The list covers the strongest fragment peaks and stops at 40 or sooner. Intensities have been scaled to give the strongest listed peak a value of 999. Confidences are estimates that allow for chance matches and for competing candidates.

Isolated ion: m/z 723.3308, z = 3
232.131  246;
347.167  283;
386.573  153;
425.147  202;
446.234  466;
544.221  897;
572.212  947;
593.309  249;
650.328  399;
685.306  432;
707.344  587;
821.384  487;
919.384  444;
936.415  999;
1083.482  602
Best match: C(pyrocam)PSPFLSEALFDNGGFVDGR
Posterior probability: 70%
Neutral mass: 2166.971 Da
Explained peaks:
| m/z | ion |
|---|---|
| 347.167 | y3 |
| 425.147 | b4 |
| 446.234 | y4 |
| 544.221 | a5 |
| 572.212 | b5 |
| 593.309 | y5 |
| 650.328 | y6 |
| 685.306 | b6 |
| 707.344 | y7 |
| 821.384 | y8 |
| 919.384 | y9-NH3 |
| 936.415 | y9 |
| 1083.482 | y10 |

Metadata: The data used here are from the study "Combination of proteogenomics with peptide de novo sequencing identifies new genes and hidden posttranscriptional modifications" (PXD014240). Sampled organism(s): Sordaria macrospora. The digesting enzyme was trypsin.